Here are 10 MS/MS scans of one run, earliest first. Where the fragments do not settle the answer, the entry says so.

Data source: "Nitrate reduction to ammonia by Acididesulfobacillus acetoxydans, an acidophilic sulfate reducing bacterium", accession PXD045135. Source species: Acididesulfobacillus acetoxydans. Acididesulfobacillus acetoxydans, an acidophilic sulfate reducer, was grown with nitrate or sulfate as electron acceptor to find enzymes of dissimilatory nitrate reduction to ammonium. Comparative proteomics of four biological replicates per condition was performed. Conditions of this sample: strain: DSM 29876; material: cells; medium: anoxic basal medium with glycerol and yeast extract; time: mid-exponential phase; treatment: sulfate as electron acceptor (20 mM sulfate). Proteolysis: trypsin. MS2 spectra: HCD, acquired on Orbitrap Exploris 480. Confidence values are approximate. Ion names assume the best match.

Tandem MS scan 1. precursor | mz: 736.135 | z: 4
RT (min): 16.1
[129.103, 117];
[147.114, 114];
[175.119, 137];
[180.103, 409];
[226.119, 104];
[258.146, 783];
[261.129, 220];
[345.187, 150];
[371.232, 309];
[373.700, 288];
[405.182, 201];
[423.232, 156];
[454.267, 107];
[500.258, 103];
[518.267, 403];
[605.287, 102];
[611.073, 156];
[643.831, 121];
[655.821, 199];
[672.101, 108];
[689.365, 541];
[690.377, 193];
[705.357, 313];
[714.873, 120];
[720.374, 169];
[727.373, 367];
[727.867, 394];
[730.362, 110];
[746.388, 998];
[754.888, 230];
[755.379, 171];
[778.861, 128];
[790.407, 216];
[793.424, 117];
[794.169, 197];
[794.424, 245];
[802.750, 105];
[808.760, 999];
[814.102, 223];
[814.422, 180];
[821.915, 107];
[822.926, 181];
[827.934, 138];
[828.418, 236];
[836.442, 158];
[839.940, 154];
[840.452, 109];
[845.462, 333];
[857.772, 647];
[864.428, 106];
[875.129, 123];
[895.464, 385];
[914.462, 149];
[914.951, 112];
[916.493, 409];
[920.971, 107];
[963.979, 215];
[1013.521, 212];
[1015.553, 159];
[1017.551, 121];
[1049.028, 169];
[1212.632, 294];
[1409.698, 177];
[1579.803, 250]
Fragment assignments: 147.114 y1 | 689.365 y6 | 345.187 y6^2 | 746.388 y7 | 373.700 y7^2 | 845.462 y8 | 423.232 y8^2 | 916.493 y9 | 1015.553 y10 | 827.934 y16^2 | 1212.632 y23^2 | 808.760 y23^3 | 857.772 y24^3 | 895.464 y25^3 | 258.146 b3 | 371.232 b4 | 518.267 b5 | 730.362 b7 | 914.462 b17^2 | 963.979 b18^2 | 1013.521 b19^2 | 1049.028 b20^2 | 129.103 y1-H2O | 828.418 y8-NH3 | 454.267 b5-CH4SO | 500.258 b5-H2O | 226.119 internal PQ | 261.129 internal IM(ox)
Possible peptides:
1) SGIIM(ox)PDTAKEKPQEGEVVAVGPGKMEK - 0.90
PTMs: oxidation on M5 | Elemental formula: C126H213N33O43S2 | Order not shown by the fragments: S1-I3, P6-D7, T8-K12, P13-E17, P23-E27

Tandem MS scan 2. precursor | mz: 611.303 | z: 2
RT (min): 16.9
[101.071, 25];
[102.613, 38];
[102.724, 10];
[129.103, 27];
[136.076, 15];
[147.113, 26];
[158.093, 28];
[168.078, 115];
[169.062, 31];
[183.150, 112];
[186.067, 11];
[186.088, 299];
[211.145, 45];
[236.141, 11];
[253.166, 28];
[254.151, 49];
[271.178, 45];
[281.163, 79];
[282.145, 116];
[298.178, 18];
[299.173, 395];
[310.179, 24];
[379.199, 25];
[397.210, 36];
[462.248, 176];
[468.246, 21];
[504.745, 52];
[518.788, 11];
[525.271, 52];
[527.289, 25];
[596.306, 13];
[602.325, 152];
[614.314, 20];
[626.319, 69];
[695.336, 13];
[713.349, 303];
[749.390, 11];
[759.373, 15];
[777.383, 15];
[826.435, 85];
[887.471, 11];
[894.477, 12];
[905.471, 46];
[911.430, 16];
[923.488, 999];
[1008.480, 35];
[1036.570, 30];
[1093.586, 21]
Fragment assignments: 147.113 y1 | 911.430 y9 | 1008.480 y10 | 504.745 y10^2 | 129.103 y1-H2O | 136.076 imm Y
Possible peptides:
1) VNPGDGAFYGPK - 0.90
PTMs: none | Elemental formula: C56H80N14O17 | Order not shown by the fragments: V1-N2, G4-P11
Apparently also in the isolation window: QGIPISTGASYK/2 at m/z 611.33, with 186.088 b2 | 299.173 b3 | 310.179 y2 | 397.210 y3 | 468.246 y4 | 626.319 y6 | 713.349 y7 | 826.435 y8 | 923.488 y9 | 1036.570 y10 | 1093.586 y11

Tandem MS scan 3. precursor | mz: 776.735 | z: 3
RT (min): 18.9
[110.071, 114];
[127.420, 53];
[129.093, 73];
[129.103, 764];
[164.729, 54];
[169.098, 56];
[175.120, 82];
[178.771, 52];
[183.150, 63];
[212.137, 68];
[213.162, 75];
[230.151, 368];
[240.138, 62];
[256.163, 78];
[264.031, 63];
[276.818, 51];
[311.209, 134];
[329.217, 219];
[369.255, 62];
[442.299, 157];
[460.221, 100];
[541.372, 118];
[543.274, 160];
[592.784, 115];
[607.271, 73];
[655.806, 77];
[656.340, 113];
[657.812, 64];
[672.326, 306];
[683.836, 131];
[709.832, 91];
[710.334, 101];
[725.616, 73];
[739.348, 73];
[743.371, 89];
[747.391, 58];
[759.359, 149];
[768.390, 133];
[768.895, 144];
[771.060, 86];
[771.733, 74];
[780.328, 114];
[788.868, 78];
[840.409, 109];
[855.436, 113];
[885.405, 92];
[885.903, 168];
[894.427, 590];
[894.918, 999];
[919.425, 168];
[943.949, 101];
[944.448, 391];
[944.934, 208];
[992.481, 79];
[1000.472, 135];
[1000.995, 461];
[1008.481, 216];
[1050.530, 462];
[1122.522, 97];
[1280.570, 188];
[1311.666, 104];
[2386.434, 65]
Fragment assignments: 175.120 y1 | 739.348 y7 | 840.409 y8 | 1008.481 y10 | 1122.522 y11 | 894.427 y18^2 | 943.949 y19^2 | 1000.472 y20^2 | 230.151 b2 | 329.217 b3 | 442.299 b4 | 541.372 b5 | 885.405 y18-H2O^2 | 885.903 y18-NH3^2 | 212.137 b2-H2O | 311.209 b3-H2O | 771.060 precursor-NH3^3 | 110.071 imm H
Possible peptides:
1) TKVIVPDSAHGTNPATAAMAGYR - 0.90
PTMs: none | Elemental formula: C100H162N30O32S | Order not shown by the fragments: T1-K2, P6-T12, P14-A15, A17-Y22

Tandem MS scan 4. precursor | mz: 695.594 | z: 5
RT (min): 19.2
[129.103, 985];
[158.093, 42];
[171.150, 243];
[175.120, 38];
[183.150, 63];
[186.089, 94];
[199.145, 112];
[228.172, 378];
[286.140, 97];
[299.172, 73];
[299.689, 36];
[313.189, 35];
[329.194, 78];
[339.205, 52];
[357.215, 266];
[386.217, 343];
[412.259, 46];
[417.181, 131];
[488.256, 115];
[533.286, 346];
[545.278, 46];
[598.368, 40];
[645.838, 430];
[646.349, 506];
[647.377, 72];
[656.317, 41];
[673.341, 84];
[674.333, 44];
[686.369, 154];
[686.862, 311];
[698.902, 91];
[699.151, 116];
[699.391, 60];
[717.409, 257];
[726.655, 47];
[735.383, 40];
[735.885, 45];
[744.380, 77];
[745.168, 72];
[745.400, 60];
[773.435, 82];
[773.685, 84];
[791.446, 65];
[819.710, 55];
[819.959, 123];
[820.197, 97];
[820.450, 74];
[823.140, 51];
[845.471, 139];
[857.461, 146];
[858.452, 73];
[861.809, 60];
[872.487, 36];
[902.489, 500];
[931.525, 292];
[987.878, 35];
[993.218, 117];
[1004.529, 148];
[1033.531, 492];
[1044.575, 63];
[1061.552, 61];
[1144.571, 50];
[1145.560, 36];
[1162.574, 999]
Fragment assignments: 175.120 y1 | 598.368 y6 | 299.689 y6^2 | 823.140 y23^3 | 931.525 y26^3 | 993.218 y28^3 | 199.145 b2 | 313.189 b3 | 158.093 y1-NH3 | 171.150 a2
Possible peptides:
1) VVNALGQPIDGKGEIKTNKYRPIESPAPGVVAR - 0.90
PTMs: none | Elemental formula: C154H257N45O46 | Order not shown by the fragments: A4-L5, G6-Q7, P8-D10, G11-A27, P28-A32
Apparently also in the isolation window: VKEMGQALFGPGR/2 at m/z 695.37, with 228.172 b2 | 329.194 y3 | 357.215 b3 | 386.217 y4 | 488.256 b4 | 533.286 y5 | 545.278 b5 | 673.341 b6 | 717.409 y7 | 744.380 b7 | 845.471 y8 | 857.461 b8 | 902.489 y9 | 1004.529 b9 | 1033.531 y10 | 1061.552 b10 | 1162.574 y11

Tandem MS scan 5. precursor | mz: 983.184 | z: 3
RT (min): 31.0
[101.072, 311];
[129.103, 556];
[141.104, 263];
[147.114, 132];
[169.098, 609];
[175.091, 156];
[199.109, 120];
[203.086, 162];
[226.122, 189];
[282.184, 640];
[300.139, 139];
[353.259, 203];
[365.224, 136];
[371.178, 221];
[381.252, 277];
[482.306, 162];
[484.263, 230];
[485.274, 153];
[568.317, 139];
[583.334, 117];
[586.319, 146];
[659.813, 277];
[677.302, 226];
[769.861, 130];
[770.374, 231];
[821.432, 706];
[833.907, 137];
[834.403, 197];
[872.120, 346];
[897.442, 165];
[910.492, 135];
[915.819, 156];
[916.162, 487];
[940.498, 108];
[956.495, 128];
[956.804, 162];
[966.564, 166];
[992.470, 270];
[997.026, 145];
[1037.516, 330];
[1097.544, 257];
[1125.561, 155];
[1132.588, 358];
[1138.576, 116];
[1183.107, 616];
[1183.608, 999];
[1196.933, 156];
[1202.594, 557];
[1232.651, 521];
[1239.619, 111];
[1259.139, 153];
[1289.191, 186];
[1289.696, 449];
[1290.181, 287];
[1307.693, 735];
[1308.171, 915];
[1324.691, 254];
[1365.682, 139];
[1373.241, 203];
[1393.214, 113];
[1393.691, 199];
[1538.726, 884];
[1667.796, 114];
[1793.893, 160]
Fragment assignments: 147.114 y1 | 365.224 y3 | 1037.516 y9 | 1138.576 y10 | 1538.726 y14 | 769.861 y14^2 | 833.907 y15^2 | 1132.588 y21^2 | 1183.107 y22^2 | 1232.651 y23^2 | 1289.191 y24^2 | 1324.691 y25^2 | 1373.241 y26^2 | 203.086 b2 | 300.139 b3 | 371.178 b4 | 484.263 b5 | 583.334 b6 | 956.495 b10 | 1365.682 b26^2 | 129.103 y1-H2O | 175.091 a2 | 282.184 internal PAL | 381.252 internal PALV | 834.403 y15^2 isotope | 1183.608 y22^2 isotope | 1289.696 y24^2 isotope
Possible peptides:
1) MAPALVTGNTIVLKPSSETPNNAFEFAK - 0.90
PTMs: none | Elemental formula: C132H211N33O41S | Order not shown by the fragments: M1-A2, G8-T10, I11-L13, P15-E18, P20-E25

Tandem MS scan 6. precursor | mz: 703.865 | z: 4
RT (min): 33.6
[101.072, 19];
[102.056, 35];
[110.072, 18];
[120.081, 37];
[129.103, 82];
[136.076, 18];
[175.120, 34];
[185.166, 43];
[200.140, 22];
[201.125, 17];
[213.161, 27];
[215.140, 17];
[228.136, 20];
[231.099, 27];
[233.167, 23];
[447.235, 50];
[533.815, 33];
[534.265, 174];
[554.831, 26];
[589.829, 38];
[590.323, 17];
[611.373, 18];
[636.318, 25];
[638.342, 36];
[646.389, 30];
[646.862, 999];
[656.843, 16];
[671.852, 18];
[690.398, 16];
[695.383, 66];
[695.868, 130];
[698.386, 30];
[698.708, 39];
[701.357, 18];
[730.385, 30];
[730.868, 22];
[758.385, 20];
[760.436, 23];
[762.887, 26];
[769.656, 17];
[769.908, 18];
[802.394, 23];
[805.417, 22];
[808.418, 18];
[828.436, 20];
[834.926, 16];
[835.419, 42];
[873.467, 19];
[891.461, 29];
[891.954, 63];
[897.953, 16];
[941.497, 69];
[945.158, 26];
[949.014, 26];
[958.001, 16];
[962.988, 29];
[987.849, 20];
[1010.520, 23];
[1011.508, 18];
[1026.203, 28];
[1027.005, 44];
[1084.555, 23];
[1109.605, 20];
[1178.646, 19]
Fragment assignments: 175.120 y1 | 447.235 y4 | 534.265 y5 | 760.436 y7 | 636.318 b5 | 1027.005 b17^2 | 808.418 b21^3 | 958.001 y17-H2O^2 | 101.072 imm Q | 102.056 imm E | 120.081 imm F | 136.076 imm Y
Possible peptides:
1) TWKGYPFETINKLTDEELISGSQR - 0.90
PTMs: none | Elemental formula: C126H194N32O41 | Order not shown by the fragments: T1-Y5, P6-E17, S22-Q23

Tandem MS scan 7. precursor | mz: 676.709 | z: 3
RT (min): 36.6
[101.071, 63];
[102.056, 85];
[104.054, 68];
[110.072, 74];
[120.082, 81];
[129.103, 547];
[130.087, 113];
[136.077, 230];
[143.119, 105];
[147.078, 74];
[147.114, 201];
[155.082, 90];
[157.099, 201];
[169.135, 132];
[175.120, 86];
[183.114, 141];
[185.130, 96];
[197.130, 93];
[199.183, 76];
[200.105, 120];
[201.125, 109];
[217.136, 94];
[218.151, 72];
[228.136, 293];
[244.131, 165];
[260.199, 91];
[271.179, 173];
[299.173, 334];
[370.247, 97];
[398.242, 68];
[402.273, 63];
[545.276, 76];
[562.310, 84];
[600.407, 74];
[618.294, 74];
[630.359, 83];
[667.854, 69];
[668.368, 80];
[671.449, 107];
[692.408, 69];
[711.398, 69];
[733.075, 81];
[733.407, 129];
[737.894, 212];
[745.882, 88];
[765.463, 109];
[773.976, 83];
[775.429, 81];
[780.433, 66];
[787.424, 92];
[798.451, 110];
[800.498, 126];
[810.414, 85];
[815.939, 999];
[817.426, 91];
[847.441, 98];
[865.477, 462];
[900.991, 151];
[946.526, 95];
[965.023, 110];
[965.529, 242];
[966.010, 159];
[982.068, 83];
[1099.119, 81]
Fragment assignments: 147.114 y1 | 260.199 y2 | 800.498 y7 | 737.894 y13^2 | 787.424 y14^2 | 815.939 y15^2 | 865.477 y16^2 | 900.991 y17^2 | 965.023 y19^2 | 157.099 b2 | 228.136 b3 | 299.173 b4 | 398.242 b5 | 130.087 y1-NH3 | 129.103 a2 | 271.179 a4 | 370.247 a5 | 183.114 internal VT-H2O | 185.130 internal AL | 200.105 internal GAA | 201.125 internal VT | 102.056 imm E | 965.529 y19^2 isotope
Possible peptides:
1) VGAAVGVTDDTIERAEALLK - 0.99
PTMs: none | Elemental formula: C87H150N24O31 | Order not shown by the fragments: T8-E13, R14-L18

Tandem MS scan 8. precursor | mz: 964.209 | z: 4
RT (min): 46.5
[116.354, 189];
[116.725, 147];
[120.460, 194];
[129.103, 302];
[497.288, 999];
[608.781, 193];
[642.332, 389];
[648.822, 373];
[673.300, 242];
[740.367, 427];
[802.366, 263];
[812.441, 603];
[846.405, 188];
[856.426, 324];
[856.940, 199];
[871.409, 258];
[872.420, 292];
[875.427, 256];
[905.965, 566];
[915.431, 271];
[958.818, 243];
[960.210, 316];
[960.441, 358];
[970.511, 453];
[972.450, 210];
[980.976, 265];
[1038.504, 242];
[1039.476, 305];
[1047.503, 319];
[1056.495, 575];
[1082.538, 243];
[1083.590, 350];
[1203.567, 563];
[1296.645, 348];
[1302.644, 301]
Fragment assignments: 497.288 y5 | 740.367 y7 | 871.409 y8 | 1056.495 y10 | 1203.567 y11 | 1302.644 y12 | 1082.538 y20^2 | 673.300 b6 | 972.450 b8 | 802.366 b13^2 | 1038.504 y10-H2O | 1039.476 y10-NH3 | 915.431 b16-NH3^2
Possible peptides:
1) TREGNDLWNEMKESGVIDKMSMVFGQMNEPPGAR - 0.90
PTMs: none | Elemental formula: C162H257N47O54S4 | Order not shown by the fragments: T1-D6, L7-W8, N9-E13, G15-M22, G25-Q26, N28-E29, P30-R34
Apparently also in the isolation window: RAGITPEEVDEVIMGNVLSAGLGQNPAR/3 at m/z 965.17, with 642.332 y6 | 812.441 y8 | 970.511 y10 | 1296.645 b12

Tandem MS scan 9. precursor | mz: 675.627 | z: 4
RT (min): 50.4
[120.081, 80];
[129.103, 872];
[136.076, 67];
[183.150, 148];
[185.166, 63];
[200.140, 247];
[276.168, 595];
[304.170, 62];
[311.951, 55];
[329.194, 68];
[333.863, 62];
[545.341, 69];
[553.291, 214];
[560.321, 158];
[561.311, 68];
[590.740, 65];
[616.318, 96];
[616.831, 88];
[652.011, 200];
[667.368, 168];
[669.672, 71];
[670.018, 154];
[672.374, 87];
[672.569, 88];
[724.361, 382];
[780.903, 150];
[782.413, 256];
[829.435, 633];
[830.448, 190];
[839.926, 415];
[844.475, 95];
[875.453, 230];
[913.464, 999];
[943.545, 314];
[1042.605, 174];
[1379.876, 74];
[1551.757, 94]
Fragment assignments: 616.318 y11^2 | 724.361 y13^2 | 780.903 y14^2 | 829.435 y15^2 | 553.291 y15^3 | 943.545 b8 | 1042.605 b9 | 185.166 a2 | 120.081 imm F
Possible peptides:
1) VLVRVDFNVPLSEGGQITDDTRIR - 0.60
2) none of these - 0.40

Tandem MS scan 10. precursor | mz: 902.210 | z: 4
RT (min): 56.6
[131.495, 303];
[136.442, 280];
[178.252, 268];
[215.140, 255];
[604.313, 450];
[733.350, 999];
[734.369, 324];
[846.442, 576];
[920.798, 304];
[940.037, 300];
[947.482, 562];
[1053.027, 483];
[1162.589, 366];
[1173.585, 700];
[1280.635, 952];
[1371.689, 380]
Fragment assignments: 604.313 y6 | 733.350 y7 | 846.442 y8 | 947.482 y9 | 1173.585 b21^2 | 1280.635 b23^2 | 920.798 b25^3 | 1371.689 y13-H2O | 215.140 internal TI
Possible peptides:
1) SEISDVYAREILDSRGNPTIEVDVTLEDGSLGR - 0.60
2) none of these - 0.40